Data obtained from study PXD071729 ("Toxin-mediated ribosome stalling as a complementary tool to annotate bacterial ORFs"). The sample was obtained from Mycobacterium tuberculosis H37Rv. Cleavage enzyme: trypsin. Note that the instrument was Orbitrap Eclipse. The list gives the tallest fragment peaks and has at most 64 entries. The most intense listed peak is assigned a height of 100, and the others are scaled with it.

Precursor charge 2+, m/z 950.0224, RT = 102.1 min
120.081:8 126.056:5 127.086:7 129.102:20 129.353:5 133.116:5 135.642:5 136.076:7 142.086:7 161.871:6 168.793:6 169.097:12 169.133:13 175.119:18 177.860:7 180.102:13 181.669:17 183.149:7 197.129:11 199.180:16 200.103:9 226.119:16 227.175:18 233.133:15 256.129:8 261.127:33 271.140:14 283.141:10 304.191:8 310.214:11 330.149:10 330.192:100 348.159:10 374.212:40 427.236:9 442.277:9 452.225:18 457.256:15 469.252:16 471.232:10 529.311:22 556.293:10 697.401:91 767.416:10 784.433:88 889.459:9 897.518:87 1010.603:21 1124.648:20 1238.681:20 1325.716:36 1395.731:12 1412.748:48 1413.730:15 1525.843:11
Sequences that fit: {"ILM(ox)LSSNNILSPASGRPL": 0.99}
Calculated mass: 1898.0295 Da | Share of listed intensity explained: 63% | Backbone bonds with an ion: 12 of 17 | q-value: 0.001 | From protein: DNA-directed RNA polymerase subunit beta' (rpoC, P9WGY7) | Location: 557-574 | Organism: Mycobacterium tuberculosis | Specificity: one end was not made by the enzyme
Peak annotations: y4 = 442.277 | y5 = 529.311 | y7 = 697.401 | y8 = 784.433 | y9 = 897.518 | y10 = 1010.603 | y11 = 1124.648 | y12 = 1238.681 | y13 = 1325.716 | y14 = 1412.748 | y15 = 1525.843 | b2 = 227.175 | b3 = 374.212 | b8 = 889.459 | y8-NH3 = 767.416 | y14-NH3 = 1395.731 | b3-CH4SO = 310.214 | a2 = 199.180 | int. PA = 169.097 | int. LM(ox)-CO = 233.133 | int. SPA = 256.129 | int. LM(ox) = 261.127 | int. M(ox)LS-H2O = 330.149 | int. M(ox)LS = 348.159 | int. PASGR = 469.252